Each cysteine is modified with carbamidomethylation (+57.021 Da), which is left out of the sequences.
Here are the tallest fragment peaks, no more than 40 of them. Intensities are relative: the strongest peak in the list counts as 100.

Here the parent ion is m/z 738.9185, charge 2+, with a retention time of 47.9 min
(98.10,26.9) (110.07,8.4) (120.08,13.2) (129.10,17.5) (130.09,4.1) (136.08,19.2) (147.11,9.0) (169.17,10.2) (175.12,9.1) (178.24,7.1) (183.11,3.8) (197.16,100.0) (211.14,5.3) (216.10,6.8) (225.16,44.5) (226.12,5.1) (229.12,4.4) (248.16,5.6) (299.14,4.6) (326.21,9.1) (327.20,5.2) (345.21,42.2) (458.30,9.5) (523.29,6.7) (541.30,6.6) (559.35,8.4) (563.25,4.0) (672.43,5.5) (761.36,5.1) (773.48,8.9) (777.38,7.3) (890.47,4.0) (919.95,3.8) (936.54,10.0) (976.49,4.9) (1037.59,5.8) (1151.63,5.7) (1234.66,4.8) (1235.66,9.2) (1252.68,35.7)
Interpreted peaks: 147.11 [y1+ +K], 248.16 [y2+ +T], 345.21 [y3+ +P], 458.30 [y4+ +L], 559.35 [y5+ +T], 672.43 [y6+ +L], 773.48 [y7+ +T], 936.54 [y8+ +Y], 1037.59 [y9+ +T], 1151.63 [y10+ +N], 1252.68 [y11+ +T], 225.16 [b2+ +(+26)-VV], 326.21 [b3+ +T], 541.30 [b5+ +NT], 129.10 [y1-H2O+], 130.09 [y1-NH3+], 327.20 [y3-H2O+], 1234.66 [y11-H2O+], 1235.66 [y11-NH3+], 523.29 [b5-H2O+], 98.10 [a1+], 197.16 [a2+], 211.14 [int(LP)], 216.10 [int(TN)], 136.08 [imm. Y]
Rank 1: (+26)-VVTNTYTLTLPTK
Confidence: weak
Also possible: -
Precursor neutral mass: 1475.822 Da

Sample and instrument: Organism: Prevotella intermedia ATCC 25611 = DSM 20706. Conditions of this sample: strain: ATCC 25611; medium: brain-heart infusion and tryptic soy broth with hemin, vitamin K and cysteine; time: 24 h growth. The digest was prepared with trypsin. Measured on Orbitrap Fusion Lumos.